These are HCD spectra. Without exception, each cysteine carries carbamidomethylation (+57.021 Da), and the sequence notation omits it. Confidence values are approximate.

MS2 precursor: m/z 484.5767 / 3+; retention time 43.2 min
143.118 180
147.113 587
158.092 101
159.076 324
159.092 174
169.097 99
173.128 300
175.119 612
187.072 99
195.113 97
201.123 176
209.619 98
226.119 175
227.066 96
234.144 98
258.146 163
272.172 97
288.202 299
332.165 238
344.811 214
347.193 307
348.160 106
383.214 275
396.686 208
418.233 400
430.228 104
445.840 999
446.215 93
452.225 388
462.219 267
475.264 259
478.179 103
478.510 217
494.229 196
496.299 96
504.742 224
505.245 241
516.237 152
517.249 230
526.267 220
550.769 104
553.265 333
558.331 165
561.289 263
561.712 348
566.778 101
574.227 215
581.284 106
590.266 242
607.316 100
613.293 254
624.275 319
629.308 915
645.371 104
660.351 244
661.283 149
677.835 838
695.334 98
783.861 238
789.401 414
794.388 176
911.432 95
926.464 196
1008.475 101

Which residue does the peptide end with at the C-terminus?
Lysine, written K.

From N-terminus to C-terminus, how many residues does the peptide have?
A total of 13 residues.

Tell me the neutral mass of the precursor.
1450.708 Da; that is (m/z − 1.00728) times 3.

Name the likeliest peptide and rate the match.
{"PPPAYHEVVDAEK": "confident"}

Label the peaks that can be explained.
* 629.308 = y11++
* 677.835 = y12++
* 147.113 = y1
* 789.401 = y7
* 452.225 = y12+++
* 553.265 = b10++
* 347.193 = y3
* 462.219 = y4
* 561.289 = y5
* 660.351 = y6
* 332.165 = b6++
* 526.267 = b5
* 396.686 = b7++
* 926.464 = y8
* 258.146 = y2-H2O
* 195.113 = b2
* 446.215 = b8++